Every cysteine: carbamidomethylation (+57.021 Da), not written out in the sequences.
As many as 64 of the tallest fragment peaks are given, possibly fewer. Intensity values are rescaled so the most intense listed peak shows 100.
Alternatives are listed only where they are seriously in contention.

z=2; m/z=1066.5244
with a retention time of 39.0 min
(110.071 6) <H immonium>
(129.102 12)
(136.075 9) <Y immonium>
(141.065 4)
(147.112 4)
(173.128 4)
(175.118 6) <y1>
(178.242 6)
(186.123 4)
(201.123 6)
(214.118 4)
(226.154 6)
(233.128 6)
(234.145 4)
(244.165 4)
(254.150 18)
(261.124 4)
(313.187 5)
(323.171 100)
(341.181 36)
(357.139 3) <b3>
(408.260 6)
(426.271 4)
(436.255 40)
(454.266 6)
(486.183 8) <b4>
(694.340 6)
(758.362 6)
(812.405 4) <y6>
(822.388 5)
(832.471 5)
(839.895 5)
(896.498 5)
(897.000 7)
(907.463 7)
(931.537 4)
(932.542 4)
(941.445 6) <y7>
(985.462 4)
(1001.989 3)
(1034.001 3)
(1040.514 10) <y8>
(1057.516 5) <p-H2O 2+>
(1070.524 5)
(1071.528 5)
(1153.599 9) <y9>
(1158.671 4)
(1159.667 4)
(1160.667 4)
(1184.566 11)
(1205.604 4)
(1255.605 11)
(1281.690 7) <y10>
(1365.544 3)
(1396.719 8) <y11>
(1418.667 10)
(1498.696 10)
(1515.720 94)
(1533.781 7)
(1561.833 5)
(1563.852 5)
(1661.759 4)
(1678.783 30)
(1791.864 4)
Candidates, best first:
  [+26.0157]-ESNELHDKLVENVNYFR (prob. 0.70)
Measured neutral mass: 2131.034 Da

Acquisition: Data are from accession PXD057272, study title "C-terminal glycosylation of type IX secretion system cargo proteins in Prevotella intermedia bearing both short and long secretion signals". The biological source of the sample is Prevotella intermedia ATCC 25611 = DSM 20706. Sample conditions: strain: ATCC 25611; medium: brain-heart infusion and tryptic soy broth with hemin, vitamin K and cysteine; time: 24 h growth. Proteolytic enzyme: trypsin. Note that the instrument was Orbitrap Fusion Lumos.